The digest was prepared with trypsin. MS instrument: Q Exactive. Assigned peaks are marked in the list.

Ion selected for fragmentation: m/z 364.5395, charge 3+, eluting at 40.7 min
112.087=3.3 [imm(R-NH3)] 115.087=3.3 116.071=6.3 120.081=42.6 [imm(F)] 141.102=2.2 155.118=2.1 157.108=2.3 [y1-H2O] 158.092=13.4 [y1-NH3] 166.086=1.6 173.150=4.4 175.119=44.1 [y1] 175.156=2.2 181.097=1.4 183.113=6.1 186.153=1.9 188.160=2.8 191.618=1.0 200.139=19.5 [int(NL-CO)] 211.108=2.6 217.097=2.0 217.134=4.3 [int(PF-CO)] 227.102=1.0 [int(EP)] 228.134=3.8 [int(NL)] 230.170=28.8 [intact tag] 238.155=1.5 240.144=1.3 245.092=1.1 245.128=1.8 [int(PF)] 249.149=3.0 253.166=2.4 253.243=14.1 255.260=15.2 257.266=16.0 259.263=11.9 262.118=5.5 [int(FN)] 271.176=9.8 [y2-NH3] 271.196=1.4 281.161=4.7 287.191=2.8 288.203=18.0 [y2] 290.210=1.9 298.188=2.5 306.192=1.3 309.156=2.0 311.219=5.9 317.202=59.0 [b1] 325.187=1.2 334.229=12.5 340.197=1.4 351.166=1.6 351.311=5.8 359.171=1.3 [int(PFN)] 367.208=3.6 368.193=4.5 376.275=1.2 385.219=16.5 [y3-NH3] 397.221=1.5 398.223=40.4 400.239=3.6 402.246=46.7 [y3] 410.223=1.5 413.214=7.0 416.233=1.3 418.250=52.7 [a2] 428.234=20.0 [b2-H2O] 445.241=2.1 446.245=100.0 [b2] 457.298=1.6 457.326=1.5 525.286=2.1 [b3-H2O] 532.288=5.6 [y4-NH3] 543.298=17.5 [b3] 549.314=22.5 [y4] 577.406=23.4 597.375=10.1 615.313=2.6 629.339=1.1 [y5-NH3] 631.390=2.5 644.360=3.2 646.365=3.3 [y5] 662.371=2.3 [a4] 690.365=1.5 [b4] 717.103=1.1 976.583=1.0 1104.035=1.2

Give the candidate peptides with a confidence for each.
[+229.1629]-SEPFNLR, almost certain, 99%